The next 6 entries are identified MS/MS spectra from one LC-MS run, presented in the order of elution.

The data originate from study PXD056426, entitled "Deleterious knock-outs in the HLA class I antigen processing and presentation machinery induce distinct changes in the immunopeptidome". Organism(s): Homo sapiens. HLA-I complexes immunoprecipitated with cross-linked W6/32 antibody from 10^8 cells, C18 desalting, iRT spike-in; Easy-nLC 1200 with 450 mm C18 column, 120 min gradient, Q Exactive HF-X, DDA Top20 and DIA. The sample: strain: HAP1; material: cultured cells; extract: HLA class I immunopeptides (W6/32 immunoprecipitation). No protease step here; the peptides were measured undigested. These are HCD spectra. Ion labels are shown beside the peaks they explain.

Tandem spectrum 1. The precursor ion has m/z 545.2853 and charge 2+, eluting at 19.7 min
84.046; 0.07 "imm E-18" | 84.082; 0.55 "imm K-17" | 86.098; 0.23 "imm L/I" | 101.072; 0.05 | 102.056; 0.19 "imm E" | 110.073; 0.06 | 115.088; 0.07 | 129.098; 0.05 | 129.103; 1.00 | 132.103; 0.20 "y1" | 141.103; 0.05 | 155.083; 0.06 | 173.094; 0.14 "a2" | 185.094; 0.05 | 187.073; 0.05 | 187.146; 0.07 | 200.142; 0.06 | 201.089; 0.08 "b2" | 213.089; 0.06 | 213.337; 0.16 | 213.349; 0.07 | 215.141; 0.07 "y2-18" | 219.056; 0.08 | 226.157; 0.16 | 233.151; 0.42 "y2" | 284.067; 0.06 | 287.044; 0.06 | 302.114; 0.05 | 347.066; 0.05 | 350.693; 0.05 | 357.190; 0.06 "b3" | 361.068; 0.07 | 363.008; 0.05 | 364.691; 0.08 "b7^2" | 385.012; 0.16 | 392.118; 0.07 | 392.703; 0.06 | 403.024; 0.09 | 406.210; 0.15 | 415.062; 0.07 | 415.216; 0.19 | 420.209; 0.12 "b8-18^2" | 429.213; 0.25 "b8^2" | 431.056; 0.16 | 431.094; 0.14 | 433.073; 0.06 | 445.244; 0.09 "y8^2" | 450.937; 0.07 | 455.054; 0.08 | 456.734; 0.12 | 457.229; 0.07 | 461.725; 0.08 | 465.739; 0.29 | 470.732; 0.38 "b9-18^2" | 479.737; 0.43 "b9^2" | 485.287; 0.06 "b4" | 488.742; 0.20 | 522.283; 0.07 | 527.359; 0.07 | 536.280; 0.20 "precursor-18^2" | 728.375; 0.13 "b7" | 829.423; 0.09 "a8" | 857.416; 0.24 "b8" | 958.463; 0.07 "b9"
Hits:
* AERKGGEETL [very strong, 99%]

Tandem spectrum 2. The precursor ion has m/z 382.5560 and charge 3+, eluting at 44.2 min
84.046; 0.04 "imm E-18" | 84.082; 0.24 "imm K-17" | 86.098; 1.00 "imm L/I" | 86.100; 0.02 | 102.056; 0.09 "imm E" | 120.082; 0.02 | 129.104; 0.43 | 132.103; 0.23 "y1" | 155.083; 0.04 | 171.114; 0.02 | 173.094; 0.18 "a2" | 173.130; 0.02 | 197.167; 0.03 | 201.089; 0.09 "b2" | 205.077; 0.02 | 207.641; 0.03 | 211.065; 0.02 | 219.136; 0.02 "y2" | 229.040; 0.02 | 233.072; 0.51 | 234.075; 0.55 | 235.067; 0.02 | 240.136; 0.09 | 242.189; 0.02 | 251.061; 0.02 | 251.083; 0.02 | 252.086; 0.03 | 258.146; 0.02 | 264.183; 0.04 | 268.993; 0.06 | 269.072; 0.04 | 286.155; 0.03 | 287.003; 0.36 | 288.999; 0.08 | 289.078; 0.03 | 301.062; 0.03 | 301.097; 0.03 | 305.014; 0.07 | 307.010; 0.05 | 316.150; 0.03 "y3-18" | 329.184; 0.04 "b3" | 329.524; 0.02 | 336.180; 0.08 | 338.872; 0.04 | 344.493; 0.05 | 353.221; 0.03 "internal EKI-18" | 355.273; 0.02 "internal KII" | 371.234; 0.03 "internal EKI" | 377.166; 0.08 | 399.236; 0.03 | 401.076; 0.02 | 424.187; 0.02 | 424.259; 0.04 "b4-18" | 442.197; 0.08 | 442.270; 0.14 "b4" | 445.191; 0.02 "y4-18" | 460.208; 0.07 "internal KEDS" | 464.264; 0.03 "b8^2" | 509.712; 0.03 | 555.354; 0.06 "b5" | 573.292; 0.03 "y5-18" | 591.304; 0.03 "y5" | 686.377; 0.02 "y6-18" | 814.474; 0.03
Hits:
* AEKIIKEDSL [very strong, 99%]

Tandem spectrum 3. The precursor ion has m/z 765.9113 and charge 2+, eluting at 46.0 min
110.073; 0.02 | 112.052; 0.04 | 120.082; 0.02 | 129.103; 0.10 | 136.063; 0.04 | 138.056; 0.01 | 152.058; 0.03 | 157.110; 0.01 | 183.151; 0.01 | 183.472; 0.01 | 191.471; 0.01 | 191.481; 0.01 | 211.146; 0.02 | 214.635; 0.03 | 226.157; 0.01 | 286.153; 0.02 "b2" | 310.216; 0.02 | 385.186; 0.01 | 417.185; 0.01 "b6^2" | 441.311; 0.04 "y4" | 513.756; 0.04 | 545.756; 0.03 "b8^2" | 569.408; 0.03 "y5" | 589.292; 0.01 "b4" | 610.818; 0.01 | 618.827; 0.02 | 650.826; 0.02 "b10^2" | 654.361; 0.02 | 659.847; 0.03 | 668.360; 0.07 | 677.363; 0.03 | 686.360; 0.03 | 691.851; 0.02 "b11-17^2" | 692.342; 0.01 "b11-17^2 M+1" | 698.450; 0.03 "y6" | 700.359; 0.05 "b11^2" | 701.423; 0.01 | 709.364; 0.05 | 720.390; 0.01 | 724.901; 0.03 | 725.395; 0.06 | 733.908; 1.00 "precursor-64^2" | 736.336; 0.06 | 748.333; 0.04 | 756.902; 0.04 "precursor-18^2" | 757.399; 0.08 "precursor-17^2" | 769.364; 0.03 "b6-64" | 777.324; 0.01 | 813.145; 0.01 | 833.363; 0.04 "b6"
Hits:
* REM[Oxidation]REDEKPLVL [very strong, 99%]

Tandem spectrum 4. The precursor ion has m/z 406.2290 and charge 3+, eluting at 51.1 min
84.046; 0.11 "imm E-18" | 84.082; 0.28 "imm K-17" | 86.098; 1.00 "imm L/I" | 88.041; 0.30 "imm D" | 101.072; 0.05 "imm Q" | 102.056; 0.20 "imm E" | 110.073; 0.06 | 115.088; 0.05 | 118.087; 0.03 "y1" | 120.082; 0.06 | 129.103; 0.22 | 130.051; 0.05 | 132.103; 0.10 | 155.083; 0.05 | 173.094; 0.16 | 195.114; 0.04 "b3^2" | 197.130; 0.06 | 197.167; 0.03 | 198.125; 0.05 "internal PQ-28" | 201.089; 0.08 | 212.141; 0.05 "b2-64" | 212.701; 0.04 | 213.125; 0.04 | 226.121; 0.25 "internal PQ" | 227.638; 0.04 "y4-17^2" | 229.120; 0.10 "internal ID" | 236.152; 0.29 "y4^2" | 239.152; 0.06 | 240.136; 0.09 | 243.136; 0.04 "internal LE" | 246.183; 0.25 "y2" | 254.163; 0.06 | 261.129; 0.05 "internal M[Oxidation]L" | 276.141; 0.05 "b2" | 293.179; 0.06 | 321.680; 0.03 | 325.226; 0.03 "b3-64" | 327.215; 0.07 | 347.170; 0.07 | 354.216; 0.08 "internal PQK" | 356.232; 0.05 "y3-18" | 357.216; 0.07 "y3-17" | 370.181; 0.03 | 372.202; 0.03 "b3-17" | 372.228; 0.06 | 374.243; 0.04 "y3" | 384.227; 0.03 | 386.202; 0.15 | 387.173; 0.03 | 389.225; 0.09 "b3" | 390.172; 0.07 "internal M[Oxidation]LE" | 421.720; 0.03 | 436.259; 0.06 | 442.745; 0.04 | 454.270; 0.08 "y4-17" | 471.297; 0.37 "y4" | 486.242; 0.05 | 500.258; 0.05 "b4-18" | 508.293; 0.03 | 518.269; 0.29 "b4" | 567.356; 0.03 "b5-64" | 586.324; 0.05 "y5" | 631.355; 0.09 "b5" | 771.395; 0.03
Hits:
* KM[Oxidation]LEIDPQKV [very strong, 99%]

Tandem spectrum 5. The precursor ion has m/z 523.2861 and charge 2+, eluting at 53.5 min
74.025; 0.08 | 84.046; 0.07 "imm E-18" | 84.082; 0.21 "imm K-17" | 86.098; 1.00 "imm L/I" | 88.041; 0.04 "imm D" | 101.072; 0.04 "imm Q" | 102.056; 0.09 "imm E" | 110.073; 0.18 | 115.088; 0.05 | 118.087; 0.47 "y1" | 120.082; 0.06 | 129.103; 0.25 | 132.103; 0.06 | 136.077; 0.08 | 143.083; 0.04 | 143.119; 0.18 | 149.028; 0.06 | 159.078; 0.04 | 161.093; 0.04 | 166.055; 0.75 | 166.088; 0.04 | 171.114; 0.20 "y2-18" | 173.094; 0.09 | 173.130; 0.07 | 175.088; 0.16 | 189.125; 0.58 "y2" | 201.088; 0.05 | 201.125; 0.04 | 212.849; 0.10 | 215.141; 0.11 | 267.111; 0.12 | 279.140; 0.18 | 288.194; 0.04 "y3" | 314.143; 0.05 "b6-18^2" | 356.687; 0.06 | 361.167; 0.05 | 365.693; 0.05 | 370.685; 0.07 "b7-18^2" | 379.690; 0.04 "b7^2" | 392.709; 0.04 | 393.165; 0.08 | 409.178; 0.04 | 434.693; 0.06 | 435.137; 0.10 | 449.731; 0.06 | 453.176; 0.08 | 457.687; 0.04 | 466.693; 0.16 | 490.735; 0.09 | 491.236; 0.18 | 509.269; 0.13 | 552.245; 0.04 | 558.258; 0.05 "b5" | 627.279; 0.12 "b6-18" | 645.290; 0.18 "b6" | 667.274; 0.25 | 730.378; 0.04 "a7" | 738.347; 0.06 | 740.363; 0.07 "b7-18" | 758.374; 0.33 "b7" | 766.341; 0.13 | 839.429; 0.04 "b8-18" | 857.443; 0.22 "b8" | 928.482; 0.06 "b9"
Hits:
* KEDGQSIVAV [very strong, 98%]
Looks chimeric with: HEADVDVLM[Oxidation] [z=2] - 166.055 y1; 267.111 b2; 279.140 y2; 453.176 b4; 552.245 b5; 667.274 b6; 766.341 b7

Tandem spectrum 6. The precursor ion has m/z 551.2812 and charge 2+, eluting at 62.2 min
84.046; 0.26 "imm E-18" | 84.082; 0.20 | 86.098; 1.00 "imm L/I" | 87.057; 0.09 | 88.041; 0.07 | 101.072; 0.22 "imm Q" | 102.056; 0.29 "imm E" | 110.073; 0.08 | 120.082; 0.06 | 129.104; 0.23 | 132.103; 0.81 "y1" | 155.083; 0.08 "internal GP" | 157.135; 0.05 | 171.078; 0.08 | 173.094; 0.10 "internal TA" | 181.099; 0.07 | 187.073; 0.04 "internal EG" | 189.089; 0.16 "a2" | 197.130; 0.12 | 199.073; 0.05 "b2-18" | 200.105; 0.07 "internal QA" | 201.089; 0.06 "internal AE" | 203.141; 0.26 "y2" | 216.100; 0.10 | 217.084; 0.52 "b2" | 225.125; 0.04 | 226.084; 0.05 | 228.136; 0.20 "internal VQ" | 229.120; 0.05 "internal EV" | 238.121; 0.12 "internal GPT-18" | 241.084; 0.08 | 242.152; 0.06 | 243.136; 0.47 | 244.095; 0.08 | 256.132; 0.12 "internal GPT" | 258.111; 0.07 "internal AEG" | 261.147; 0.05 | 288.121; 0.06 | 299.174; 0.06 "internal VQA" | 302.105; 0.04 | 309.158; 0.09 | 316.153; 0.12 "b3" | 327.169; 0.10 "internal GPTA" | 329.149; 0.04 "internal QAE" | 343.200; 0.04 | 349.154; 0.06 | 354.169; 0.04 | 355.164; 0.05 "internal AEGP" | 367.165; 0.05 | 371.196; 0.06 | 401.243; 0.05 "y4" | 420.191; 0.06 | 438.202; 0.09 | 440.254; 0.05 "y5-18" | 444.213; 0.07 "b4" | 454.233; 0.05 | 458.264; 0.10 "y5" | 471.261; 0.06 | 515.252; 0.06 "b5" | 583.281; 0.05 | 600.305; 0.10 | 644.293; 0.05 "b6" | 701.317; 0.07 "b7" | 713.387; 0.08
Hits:
* SEVQAEGPTAL [very strong, 99%]